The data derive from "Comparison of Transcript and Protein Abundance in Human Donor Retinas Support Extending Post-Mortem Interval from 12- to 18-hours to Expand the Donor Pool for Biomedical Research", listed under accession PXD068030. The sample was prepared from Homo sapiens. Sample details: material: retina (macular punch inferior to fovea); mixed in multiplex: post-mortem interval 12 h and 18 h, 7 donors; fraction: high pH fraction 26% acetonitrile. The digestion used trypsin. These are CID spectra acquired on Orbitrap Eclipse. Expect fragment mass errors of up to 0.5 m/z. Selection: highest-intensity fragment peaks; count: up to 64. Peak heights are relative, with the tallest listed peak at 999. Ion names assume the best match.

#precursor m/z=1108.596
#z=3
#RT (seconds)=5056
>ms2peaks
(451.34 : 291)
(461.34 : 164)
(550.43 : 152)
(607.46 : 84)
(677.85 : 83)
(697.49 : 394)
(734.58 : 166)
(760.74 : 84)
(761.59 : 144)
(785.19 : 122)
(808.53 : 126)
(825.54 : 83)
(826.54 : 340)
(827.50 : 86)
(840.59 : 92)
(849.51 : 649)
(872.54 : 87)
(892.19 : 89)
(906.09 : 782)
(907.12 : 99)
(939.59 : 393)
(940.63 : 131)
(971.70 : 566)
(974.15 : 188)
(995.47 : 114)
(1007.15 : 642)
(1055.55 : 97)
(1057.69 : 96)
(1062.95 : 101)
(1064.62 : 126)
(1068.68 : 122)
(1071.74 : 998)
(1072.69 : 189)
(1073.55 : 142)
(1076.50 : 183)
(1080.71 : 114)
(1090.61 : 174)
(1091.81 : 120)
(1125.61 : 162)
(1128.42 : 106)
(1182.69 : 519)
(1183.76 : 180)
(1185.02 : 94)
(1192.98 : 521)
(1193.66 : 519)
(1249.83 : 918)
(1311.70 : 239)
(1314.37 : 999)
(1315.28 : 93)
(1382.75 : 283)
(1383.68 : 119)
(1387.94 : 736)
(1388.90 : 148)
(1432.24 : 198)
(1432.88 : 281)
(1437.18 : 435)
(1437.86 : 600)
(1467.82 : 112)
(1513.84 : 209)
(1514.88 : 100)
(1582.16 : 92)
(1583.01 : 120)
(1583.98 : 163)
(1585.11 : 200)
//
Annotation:
  451.34 y1
  550.43 y2
  697.49 y3
  826.54 y4
  939.59 y5
  1068.68 y6
  1125.61 y7
  1182.69 y8
  1311.70 y9
  1382.75 y10
  1513.84 y11
  1432.24 y25 2+
  461.34 b1
  677.85 b11 2+
  1467.82 b12
  785.19 b13 2+
  849.51 b14 2+
  906.09 b15 2+
  971.70 b16 2+
  1007.15 b17 2+
  1071.74 b18 2+
  1192.98 b21 2+
  1249.83 b22 2+
  1314.37 b23 2+
  1387.94 b24 2+
  1437.18 b25 2+
  808.53 y4-H2O
  840.59 b14-H2O 2+
  734.58 b12 2+ or b4-H2O
  827.50 y4 M+1
  940.63 y5 M+1
  1183.76 y8 M+1
  1514.88 y11 M+1
Assignment: [+304.2071]-RPPPSSVNTGGITEIMAEGGELEFVK[+304.2071]
Estimated probability: 99%
Other contenders: n/a
Modifications: a TMTpro tag on the N-terminus and a TMTpro tag on K26 | Chemical formula: C134[13C]14H241N33[15N]4O46S | Explained intensity: 71% | Cleavages seen: 16 of 25 | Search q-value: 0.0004 | Source protein: RNA N(6)-adenosine-methyltransferase METTL16 (METTL16, Q86W50) | Residues: 204-229 | Species: Homo sapiens | Measured neutral mass: 3322.766 Da